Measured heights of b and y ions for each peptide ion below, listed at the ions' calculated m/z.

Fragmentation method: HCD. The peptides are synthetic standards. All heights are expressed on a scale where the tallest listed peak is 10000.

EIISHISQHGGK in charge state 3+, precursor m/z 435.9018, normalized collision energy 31
131.081 (455) = y3^2+
147.113 (4358) = y1
199.611 (407) = y4^2+
204.134 (505) = y2
243.134 (881) = b2
261.156 (2238) = y3
307.156 (691) = y6^2+
356.218 (305) = b3
363.698 (464) = y7^2+
398.215 (1925) = y4
432.228 (4651) = y8^2+
443.250 (178) = b4
475.744 (10000) = y9^2+
523.275 (1263) = b9^2+
526.273 (814) = y5
532.286 (6655) = y10^2+
580.296 (1892) = b11^2+
588.828 (1047) = y11^2+
613.305 (4519) = y6
726.389 (4075) = y7
863.448 (340) = y8
950.480 (602) = y9

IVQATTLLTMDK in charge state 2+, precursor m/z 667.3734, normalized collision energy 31
147.113 (4666) = y1
213.160 (10000) = b2
262.140 (3003) = y2
341.218 (4807) = b3
393.180 (3135) = y3
411.225 (849) = y7^2+
412.255 (3618) = b4
461.749 (302) = y8^2+
494.228 (7114) = y4
561.297 (215) = y10^2+
607.312 (6914) = y5
610.831 (248) = y11^2+
720.396 (3274) = y6
727.435 (98) = b7
821.444 (3374) = y7
840.519 (57) = b8
922.491 (7358) = y8
993.529 (7422) = y9
1121.587 (8403) = y10
1187.634 (55) = b11
1220.656 (466) = y11

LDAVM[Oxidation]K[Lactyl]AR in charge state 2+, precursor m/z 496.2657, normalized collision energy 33
175.119 (1901) = y1
229.118 (8403) = b2
246.156 (1656) = y2
297.157 (1042) = y4^2+
300.155 (4583) = b3
346.692 (1245) = y5^2+
382.210 (563) = y6^2+
399.224 (294) = b4
446.272 (3760) = y3
593.308 (10000) = y4
692.376 (3469) = y5
763.413 (5151) = y6
878.440 (5547) = y7

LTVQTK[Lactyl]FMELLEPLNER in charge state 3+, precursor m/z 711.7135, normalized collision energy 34
175.119 (1544) = y1
215.139 (997) = b2
266.148 (104) = y4^2+
304.162 (289) = y2
314.207 (174) = b3
314.674 (1451) = y5^2+
372.219 (207) = b6^2+
379.196 (234) = y6^2+
418.204 (774) = y3
442.266 (299) = b4
531.289 (696) = y4
543.314 (107) = b5
628.341 (10000) = y5
688.878 (183) = b11^2+
743.430 (663) = b6
757.384 (3804) = y6
870.468 (3062) = y7
890.498 (661) = b7
983.552 (965) = y8
1021.539 (183) = b8
1112.595 (900) = y9
1150.581 (798) = b9
1263.665 (184) = b10
1390.703 (148) = y11

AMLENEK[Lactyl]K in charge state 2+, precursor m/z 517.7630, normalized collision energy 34
147.113 (631) = y1
203.085 (4924) = b2
295.661 (25) = y4^2+
316.169 (508) = b3
347.229 (4172) = y2
416.724 (500) = y6^2+
445.212 (269) = b4
476.271 (975) = y3
482.244 (123) = y7^2+
559.254 (23) = b5
590.314 (4829) = y4
688.297 (35) = b6
719.357 (6406) = y5
832.441 (10000) = y6
963.482 (591) = y7

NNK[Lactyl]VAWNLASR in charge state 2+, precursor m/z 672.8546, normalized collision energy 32
175.119 (1208) = y1
229.093 (1699) = b2
262.151 (828) = y2
333.188 (1202) = y3
429.209 (6694) = b3
446.272 (815) = y4
458.754 (42) = y8^2+
528.278 (821) = b4
558.812 (65) = y9^2+
560.315 (2047) = y5
599.315 (297) = b5
615.833 (23) = y10^2+
746.394 (3623) = y6
817.432 (10000) = y7
916.500 (6733) = y8
1012.521 (44) = b8
1116.616 (1825) = y9

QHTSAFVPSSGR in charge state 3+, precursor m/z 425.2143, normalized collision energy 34
175.119 (1007) = y1
232.140 (156) = y2
252.132 (2462) = y5^2+
266.125 (837) = b2
319.172 (1074) = y3
367.172 (336) = b3
406.204 (4233) = y4
454.204 (126) = b4
503.257 (10000) = y5
525.242 (1266) = b5
602.326 (180) = y6
672.310 (1410) = b6

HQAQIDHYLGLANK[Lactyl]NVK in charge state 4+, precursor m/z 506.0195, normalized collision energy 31
147.113 (4072) = y1
246.181 (1263) = y2
266.125 (803) = b2
280.674 (353) = y4^2+
289.656 (38) = b5^2+
337.162 (170) = b3
337.695 (498) = y5^2+
360.224 (1771) = y3
373.214 (764) = y6^2+
415.699 (4375) = b7^2+
429.756 (192) = y7^2+
465.220 (460) = b4
497.230 (6309) = b8^2+
553.773 (1583) = b9^2+
560.340 (1394) = y4
578.305 (33) = b5
582.283 (10000) = b10^2+
596.340 (197) = y10^2+
638.825 (1477) = b11^2+
674.383 (5176) = y5
693.331 (1542) = b6
731.365 (580) = b13^2+
745.420 (2368) = y6
830.390 (850) = b7
831.423 (588) = b14^2+
1106.538 (82) = b9
1163.559 (28) = b10

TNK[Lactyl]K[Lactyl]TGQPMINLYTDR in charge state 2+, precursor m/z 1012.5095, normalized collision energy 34
175.119 (1643) = y1
216.098 (368) = b2
290.146 (364) = y2
391.194 (858) = y3
416.214 (3818) = b3
554.257 (1122) = y4
616.330 (856) = b4
667.341 (516) = y5
717.378 (423) = b5
774.399 (158) = b6
781.384 (1981) = y6
894.468 (765) = y7
902.458 (238) = b7
1025.508 (522) = y8
1122.561 (10000) = y9
1250.620 (790) = y10
1307.641 (4331) = y11
1408.689 (4629) = y12
1608.805 (1549) = y13

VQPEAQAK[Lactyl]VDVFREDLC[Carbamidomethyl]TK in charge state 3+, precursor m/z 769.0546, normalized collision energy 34
147.113 (4089) = y1
228.134 (10000) = b2
248.160 (3882) = y2
325.187 (404) = b3
454.230 (467) = b4
1080.026 (1417) = b18^2+